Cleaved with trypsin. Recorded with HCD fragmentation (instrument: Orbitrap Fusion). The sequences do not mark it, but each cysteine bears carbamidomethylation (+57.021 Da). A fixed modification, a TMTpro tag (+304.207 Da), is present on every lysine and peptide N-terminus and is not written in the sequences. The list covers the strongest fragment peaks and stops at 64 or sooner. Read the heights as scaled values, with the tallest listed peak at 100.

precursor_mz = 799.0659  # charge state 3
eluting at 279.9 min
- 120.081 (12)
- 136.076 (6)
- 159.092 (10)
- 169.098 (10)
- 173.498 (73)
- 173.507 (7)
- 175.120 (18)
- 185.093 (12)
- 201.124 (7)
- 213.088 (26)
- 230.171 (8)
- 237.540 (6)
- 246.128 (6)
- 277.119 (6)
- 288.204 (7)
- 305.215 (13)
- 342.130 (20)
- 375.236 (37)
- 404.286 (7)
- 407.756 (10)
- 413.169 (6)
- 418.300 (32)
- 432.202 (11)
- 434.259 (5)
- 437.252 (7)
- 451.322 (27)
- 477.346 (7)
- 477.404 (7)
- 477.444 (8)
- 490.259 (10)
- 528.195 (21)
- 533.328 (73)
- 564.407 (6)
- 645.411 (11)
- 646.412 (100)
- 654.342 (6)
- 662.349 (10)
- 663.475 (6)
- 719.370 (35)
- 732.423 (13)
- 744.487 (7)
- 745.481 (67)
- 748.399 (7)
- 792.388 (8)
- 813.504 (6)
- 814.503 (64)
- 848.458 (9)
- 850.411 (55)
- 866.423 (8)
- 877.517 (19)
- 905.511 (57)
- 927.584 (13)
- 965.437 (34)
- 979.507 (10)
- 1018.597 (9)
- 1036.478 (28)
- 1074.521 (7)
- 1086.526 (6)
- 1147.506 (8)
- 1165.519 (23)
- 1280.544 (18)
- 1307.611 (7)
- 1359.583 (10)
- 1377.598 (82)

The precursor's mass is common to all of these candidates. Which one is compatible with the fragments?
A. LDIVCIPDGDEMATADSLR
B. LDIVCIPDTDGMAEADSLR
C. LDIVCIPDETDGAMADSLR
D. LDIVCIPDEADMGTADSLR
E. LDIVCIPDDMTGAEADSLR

LDIVCIPDEADMGTADSLR, listed as D. Count of matched b and y ions: 14 for A, 13 for B, 14 for C, 18 for D and 13 for E.

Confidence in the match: 99%
Explained peaks:
175.120,y1
288.204,y2
375.236,y3
490.259,y4
662.349,y6
719.370,y7
850.411,y8
965.437,y9
1036.478,y10
1165.519,y11
1280.544,y12
1377.598,y13
418.300,b1
533.328,b2
646.412,b3
745.481,b4
905.511,b5
1018.597,b6
1147.506,y11-18
1359.583,y13-18
877.517,a5
185.093,int. PD-28
201.124,int. SL
213.088,int. PD
342.130,int. PDE
413.169,int. PDEA
528.195,int. PDEAD
305.215,whole tag